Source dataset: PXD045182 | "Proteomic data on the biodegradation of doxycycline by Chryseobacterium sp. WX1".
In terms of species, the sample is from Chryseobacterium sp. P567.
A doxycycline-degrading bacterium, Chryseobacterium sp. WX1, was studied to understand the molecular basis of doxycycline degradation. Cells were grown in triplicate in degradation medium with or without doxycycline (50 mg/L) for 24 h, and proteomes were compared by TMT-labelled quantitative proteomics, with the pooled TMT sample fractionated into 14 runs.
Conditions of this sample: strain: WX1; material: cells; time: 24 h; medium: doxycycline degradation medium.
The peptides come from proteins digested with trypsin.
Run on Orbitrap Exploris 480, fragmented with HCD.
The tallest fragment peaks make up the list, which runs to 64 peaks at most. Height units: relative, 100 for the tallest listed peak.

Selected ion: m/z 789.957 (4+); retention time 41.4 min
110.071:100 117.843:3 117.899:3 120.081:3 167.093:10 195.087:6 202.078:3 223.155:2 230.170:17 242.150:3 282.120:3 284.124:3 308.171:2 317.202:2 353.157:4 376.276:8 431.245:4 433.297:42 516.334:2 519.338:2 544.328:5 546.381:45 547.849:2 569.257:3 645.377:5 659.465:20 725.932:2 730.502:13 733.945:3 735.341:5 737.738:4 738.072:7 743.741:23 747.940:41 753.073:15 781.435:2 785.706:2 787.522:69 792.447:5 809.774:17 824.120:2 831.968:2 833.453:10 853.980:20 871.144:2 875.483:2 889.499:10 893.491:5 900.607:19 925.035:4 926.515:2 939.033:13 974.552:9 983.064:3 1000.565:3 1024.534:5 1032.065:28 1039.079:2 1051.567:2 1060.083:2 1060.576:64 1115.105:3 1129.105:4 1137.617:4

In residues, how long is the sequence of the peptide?
The peptide has 24 residues.

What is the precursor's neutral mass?
Result 3155.799 Da; calc: (m/z − 1.00728) × 4.

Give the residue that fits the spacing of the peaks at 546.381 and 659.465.
The interval measures 113.084 and matches leucine or isoleucine (L/I), residue mass 113.084.

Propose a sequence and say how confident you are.
[+229.1629]-SNITFTMIK[+229.1629]PDAVADGHIGAILGK[+229.1629]
ID confidence: 99%

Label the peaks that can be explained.
110.071: immonium H; 787.522: y6; 1060.576: b16++; 546.381: y3; 433.297: y2; 747.940: b9++; 1032.065: b15++; 853.980: b11++; 659.465: y4; 900.607: y7; 809.774: b19+++; 230.170: whole tag; 753.073: b17+++; 939.033: b13++; 730.502: y5; 889.499: b12++; 833.453: b20+++; 167.093: internal-GH-CO; 974.552: b14++; 376.276: y1; 195.087: internal-GH; 645.377: b4; 544.328: b3; 893.491: b6; 1024.534: b7; 792.447: b5; 1137.617: b8; 431.245: b2; 1129.105: b17++; 242.150: internal-AVA; 120.081: immonium F; 569.257: internal-PDAVAD; 284.124: internal-PDA; 785.706: parent-NH3++++; 308.171: internal-GHI; 1051.567: b16-H2O++; 516.334: a3; 831.968: y15++; 875.483: b6-H2O; 547.849: y9++; 519.338: y8++; 317.202: b1; 871.144: b21+++; 725.932: y13++

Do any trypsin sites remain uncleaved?
No site was missed.

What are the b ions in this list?
b1, b2, b3, b4, b5, b6, b7, b8, b9, b11, b12, b13, b14, b15, b16, b17, b19, b20 and b21.

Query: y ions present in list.
y1, y2, y3, y4, y5, y6, y7, y8, y9, y13 and y15.